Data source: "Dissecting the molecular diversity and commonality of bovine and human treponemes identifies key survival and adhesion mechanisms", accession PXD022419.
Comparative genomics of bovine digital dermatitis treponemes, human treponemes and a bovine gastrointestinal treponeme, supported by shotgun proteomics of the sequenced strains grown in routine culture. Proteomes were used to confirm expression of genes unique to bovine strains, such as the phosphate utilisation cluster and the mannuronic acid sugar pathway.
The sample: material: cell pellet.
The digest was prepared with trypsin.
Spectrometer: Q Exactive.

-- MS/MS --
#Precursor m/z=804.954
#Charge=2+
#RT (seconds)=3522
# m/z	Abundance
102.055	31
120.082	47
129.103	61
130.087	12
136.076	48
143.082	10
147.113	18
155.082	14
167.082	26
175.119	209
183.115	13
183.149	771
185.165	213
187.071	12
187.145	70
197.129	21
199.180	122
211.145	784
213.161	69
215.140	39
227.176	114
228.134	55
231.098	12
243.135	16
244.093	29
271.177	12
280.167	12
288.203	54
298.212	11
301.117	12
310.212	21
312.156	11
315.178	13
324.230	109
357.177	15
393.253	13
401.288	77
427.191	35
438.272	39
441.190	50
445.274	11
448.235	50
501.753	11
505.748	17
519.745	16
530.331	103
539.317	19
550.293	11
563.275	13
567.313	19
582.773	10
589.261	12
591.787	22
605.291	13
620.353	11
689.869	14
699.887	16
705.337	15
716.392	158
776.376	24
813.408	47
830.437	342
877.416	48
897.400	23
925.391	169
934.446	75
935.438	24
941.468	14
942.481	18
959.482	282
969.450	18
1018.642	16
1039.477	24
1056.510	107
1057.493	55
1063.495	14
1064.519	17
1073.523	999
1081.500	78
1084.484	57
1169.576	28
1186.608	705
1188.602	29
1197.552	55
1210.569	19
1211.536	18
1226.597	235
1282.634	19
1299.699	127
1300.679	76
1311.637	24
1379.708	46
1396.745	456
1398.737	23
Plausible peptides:
  LVPLINENGEEILR [near certain]
Mods: none; Matched intensity: 76%; Bonds covered: 11 of 13; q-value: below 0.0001; From protein: Uncharacterized protein (FUT82_15895, A0A0B7H2Z3); Measured neutral mass: 1607.893 Da; Residues whose order the peaks leave open: L1-V2, G9-E10
Fragment annotation: [(102.055, "imm E"), (175.119, "y1"), (183.149, "internal PL-CO"), (185.165, "a2"), (187.071, "internal GE"), (197.129, "internal VP"), (199.180, "internal LI-CO"), (211.145, "internal PL"), (213.161, "b2"), (215.140, "internal EI-CO"), (227.176, "internal LI"), (228.134, "internal IN"), (243.135, "internal EI"), (244.093, "internal NE"), (271.177, "y2-NH3"), (288.203, "y2"), (301.117, "internal ENG"), (310.212, "b3"), (324.230, "internal PLI"), (357.177, "internal INE"), (401.288, "y3"), (438.272, "internal PLIN"), (530.331, "y4"), (567.313, "internal PLINE"), (689.869, "y12-H2O^2"), (716.392, "y6"), (813.408, "y7-NH3"), (830.437, "y7"), (941.468, "y8-H2O"), (959.482, "y8"), (1073.523, "y9"), (1169.576, "y10-NH3"), (1186.608, "y10"), (1299.699, "y11"), (1379.708, "y12-NH3"), (1396.745, "y12")]